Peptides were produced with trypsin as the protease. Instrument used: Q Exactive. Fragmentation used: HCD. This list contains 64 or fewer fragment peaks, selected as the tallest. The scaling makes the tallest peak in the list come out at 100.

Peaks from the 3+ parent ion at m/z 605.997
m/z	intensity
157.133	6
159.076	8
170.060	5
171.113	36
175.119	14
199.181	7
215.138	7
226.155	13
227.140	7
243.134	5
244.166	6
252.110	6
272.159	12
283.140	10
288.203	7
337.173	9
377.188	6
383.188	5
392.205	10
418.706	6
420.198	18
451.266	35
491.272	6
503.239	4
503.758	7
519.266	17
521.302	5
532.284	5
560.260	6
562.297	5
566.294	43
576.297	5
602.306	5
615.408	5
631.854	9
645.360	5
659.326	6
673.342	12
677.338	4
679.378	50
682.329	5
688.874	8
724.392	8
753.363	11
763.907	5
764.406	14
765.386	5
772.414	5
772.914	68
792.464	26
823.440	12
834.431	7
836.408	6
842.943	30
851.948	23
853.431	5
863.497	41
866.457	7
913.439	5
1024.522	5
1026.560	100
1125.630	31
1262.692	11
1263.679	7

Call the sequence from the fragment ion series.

Precursor m/z 605.997 at 3+ works out to 1814.969 Da neutral mass.

y series, read from the C-terminus, beginning at water plus a proton (19.018):
y1 175.119: +156.101 = R
y2 288.203: +113.084 = L/I
y3 451.266: +163.063 = Y
y4 566.294: +115.028 = D
y5 679.378: +113.084 = L/I
y6 792.464: +113.086 = L/I
y7 863.497: +71.033 = A
y8 1026.560: +163.063 = Y
y9 1125.630: +99.070 = V
y10 1262.692: +137.062 = H
Remaining mass between the last y ion and MH+: 553.28 = a stretch that the mass alone does not identify

In the b series, reading runs from the N-terminus and begins at a proton (1.007):
b2 171.113: +170.106 = a gap that could be A + V, or G + L/I
b3 272.159: +101.046 = T
b? 1024.522: +752.363 = a stretch that the mass alone does not identify

Across the two ladders, b 272.159 to the complement of y 1262.692: 282.13 = a stretch that the mass alone does not identify

Together the steps give [170.106 Da]T[282.13 Da]HVYALLDYLR, with each open stretch written as its mass. Each L may be isoleucine.

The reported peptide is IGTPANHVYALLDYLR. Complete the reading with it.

IG weighs 170.106, for the gap of 170.106.
PAN weighs 282.133, for the gap of 282.13.
Whole peptide: calculated 1814.968 Da, measured 1814.969.

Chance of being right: 0.99
Assignments: 175.119: y1 +R; 288.203: y2 +L; 451.266: y3 +Y; 566.294: y4 +D; 679.378: y5 +L; 792.464: y6 +L; 863.497: y7 +A; 1026.560: y8 +Y; 1125.630: y9 +V; 1262.692: y10 +H; 631.854: y10++; 688.874: y11++ +N; 724.392: y12++ +A; 772.914: y13++ +P; 823.440: y14++ +T; 851.948: y15++ +G; 171.113: b2 +IG; 272.159: b3 +T; 1024.522: b10; 763.907: y13-H2O++; 764.406: y13-NH3++; 842.943: y15-H2O++; 673.342: b7-H2O; 337.173: b7-H2O++; 772.414: b8-H2O; 503.758: b10-H2O++; 244.166: a3; 159.076: internal GT; 252.110: internal NH; 283.140: internal PAN; 420.198: internal PANH; 519.266: internal PANHV; 682.329: internal PANHVY